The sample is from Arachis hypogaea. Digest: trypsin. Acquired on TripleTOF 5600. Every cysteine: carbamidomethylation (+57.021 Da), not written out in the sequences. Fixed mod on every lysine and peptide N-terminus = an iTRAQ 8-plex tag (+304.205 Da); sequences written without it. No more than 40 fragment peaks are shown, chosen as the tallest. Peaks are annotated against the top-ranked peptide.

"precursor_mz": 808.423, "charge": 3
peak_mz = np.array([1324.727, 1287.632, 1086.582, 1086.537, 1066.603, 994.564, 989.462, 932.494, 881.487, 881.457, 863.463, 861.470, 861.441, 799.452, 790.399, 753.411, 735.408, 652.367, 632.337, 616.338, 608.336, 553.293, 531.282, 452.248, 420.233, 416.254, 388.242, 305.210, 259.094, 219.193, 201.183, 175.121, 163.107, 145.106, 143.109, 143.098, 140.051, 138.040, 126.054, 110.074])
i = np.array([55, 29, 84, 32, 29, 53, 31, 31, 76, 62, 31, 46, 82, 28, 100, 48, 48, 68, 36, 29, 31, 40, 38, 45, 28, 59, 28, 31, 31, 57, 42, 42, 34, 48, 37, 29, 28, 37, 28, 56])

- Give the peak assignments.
  y1 +R = 175.121, y4 +VAA = 416.254, y5 +D = 531.282, y6 +T = 632.337, y8 +SA = 790.399, y9 +A = 861.441, y10 +A = 932.494, y12 +PG = 1086.537, y15 +SGG = 1287.632, b1 +M[Oxidation] = 452.248, b2 +T = 553.293, b3 +V = 652.367, b4 +T = 753.411, b5 +Q = 881.457, b6 +L = 994.564, b4-H2O = 735.408, b5-H2O = 863.463, intact tag = 305.210

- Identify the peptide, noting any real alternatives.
  M[Oxidation]TVTQLAASGGPGAASATDVAAR [confident]

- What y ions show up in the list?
  y1, y4, y5, y6, y8, y9, y10, y12 and y15.